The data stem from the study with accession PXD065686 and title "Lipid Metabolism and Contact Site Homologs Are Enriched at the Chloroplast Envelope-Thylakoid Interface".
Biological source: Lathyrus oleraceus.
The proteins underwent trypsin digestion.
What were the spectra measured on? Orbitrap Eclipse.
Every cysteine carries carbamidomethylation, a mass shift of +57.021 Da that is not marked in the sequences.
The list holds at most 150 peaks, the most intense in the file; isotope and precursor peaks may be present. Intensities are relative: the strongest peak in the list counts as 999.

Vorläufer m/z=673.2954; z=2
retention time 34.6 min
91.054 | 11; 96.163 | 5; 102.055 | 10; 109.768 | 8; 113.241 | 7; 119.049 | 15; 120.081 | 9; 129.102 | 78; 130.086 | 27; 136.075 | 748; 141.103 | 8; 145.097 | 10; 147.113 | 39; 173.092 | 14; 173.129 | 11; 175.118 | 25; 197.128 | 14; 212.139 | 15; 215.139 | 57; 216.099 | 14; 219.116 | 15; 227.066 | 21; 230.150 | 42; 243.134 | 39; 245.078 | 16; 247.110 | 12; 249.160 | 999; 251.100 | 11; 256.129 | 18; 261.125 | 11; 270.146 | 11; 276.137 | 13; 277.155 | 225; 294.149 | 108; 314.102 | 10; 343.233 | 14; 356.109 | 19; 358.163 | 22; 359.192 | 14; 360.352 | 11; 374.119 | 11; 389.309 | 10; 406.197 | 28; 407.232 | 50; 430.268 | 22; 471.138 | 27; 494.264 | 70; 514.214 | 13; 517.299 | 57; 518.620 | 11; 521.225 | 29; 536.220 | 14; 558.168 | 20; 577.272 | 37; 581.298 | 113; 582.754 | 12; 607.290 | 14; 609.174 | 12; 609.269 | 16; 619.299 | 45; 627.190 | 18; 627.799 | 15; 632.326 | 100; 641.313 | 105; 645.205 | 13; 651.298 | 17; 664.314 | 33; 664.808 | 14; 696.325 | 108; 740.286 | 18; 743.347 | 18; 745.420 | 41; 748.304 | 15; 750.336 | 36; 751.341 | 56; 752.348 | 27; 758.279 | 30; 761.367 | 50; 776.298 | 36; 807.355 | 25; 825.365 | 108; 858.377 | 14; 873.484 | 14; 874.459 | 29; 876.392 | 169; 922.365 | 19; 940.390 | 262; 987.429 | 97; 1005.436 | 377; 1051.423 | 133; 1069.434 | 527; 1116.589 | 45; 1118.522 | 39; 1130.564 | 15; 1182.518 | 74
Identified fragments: 147.113 is y1 +K, 294.149 is y2 +M[Oxidation], 407.232 is y3 +L, 494.264 is y4 +S, 581.298 is y5 +S, 696.325 is y6 +D, 825.365 is y7 +E, 940.390 is y8 +D, 1069.434 is y9 +E, 1182.518 is y10 +L, 277.155 is b2 +YL, 406.197 is b3 +E, 521.225 is b4 +D, 129.102 is y1-H2O, 130.086 is y1-NH3, 230.150 is y2-CH4SO, 276.137 is y2-H2O, 343.233 is y3-CH4SO, 430.268 is y4-CH4SO, 517.299 is y5-CH4SO, 632.326 is y6-CH4SO, 761.367 is y7-CH4SO, 807.355 is y7-H2O, 876.392 is y8-CH4SO, 1005.436 is y9-CH4SO, 1051.423 is y9-H2O, 1118.522 is y10-CH4SO, 582.754 is y10-H2O²⁺, 249.160 is a2, 215.139 is LE-CO internal, 227.066 is ED-H2O internal, 243.134 is LE internal, 245.078 is ED internal, 261.125 is LM[Oxidation] internal, 356.109 is EDE-H2O internal, 358.163 is LED internal, 374.119 is EDE internal, 102.055 is imm. E, 136.075 is imm. Y
Proposed sequence: YLEDEDSSLM[Oxidation]K, 0.99
Modified residues: oxidation on M10
Precursor mass error: +0.5 ppm
Share of listed intensity explained: 80%
Bond coverage: 10 of 10
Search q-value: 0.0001
Source protein: Uncharacterized protein (KIW84_032378, A0A9D5AWI5)
Position in protein: 8-18
Organism: Pisum sativum
Observed mass: 1344.576 Da